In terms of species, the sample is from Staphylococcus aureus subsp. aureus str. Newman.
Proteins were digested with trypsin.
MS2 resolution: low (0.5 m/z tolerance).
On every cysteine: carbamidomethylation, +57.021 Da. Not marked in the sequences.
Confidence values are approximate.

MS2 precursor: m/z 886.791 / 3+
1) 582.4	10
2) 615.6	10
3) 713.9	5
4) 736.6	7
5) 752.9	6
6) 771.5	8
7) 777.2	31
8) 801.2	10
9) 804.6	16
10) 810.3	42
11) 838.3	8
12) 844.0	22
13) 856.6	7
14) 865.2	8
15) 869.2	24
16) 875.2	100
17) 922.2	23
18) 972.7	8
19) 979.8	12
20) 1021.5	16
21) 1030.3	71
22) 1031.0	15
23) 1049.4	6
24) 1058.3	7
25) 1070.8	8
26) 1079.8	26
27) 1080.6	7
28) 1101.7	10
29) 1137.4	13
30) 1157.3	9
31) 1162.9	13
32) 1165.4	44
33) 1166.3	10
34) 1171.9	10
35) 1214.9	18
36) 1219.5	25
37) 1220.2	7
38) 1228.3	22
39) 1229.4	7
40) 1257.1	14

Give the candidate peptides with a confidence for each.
{"ETVGNVTDNKELEKEGQQDKVIGK": "near certain"}

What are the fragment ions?
582.4 → b6-H2O or b16³⁺
615.6 → y11²⁺
736.6 → y13²⁺
777.2 → y21³⁺
801.2 → y14²⁺
810.3 → y22³⁺
844.0 → b15²⁺ or y23³⁺
865.2 → y15²⁺
922.2 → y16²⁺
972.7 → y9
979.8 → y17²⁺
1030.3 → y18²⁺
1079.8 → y19²⁺
1101.7 → y10
1165.4 → y21²⁺
1171.9 → b21²⁺
1214.9 → y22²⁺
1228.3 → b22²⁺

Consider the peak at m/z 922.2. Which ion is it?
That peak, m/z 922.2, is y16²⁺: the last 16 residues (NKELEKEGQQDKVIGK), charge 2+.

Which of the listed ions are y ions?
y9, y10, y11, y13, y14, y15, y16, y17, y18, y19, y21 and y22.